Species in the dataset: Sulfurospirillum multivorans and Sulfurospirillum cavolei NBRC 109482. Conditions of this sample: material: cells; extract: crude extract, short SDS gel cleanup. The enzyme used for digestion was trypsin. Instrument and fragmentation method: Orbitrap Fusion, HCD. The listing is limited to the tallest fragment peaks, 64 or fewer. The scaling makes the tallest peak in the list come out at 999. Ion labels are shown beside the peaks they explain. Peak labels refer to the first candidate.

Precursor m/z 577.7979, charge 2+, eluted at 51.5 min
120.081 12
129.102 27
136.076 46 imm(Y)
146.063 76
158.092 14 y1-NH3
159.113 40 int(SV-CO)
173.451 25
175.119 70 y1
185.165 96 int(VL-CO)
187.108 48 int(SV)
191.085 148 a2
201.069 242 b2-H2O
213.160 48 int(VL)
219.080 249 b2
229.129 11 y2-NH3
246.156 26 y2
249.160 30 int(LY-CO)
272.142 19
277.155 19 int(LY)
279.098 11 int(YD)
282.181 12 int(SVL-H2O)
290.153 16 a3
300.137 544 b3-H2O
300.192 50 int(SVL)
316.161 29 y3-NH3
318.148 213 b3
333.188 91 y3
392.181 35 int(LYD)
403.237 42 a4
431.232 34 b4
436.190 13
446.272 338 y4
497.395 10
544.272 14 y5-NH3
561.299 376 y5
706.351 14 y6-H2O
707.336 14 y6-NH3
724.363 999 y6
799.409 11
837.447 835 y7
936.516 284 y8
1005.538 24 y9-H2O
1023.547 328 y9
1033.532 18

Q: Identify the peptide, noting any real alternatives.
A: MSVLYDISAR
Conf.: 99%
Next best: n/a

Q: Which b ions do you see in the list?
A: b2, b3 and b4.

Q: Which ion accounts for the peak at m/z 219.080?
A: It is b2 at m/z 219.080: the first 2 residues (MS), charge 1+.